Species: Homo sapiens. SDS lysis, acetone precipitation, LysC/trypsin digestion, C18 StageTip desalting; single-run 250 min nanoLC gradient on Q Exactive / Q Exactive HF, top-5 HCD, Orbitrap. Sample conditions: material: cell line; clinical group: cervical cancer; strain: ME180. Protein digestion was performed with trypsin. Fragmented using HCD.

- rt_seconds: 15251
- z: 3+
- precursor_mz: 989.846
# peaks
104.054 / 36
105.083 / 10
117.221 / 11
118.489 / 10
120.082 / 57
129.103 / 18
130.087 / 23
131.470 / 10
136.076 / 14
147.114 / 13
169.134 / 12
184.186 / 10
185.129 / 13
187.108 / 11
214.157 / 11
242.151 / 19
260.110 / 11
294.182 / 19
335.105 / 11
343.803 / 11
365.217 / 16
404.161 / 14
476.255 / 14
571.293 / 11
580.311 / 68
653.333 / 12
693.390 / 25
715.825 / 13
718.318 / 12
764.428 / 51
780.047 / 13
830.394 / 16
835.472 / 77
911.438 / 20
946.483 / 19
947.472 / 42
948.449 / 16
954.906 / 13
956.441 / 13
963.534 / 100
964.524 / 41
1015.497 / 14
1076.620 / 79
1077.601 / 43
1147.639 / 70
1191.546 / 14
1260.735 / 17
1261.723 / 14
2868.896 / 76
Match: IMSGNMTLVDELSGMQLAIQAAISQAFK - 0.90
Chemical formula: C128H215N33O41S3 | Explained intensity: 66% | Protein match: Protein LZIC (LZIC, Q8WZA0)
What each peak is: 104.054 [imm M], 120.082 [imm F], 129.103 [y1-H2O], 130.087 [y1-NH3], 147.114 [y1], 185.129 [internal LA], 214.157 [internal QL-CO], 242.151 [internal QL], 294.182 [y2], 365.217 [y3], 404.161 [internal GNMT], 476.255 [y4-NH3], 580.311 [y5], 693.390 [y6], 764.428 [y7], 830.394 [b8-H2O], 835.472 [y8], 946.483 [y9-NH3], 947.472 [b9], 963.534 [y9], 1076.620 [y10], 1147.639 [y11], 1191.546 [b11], 1260.735 [y12]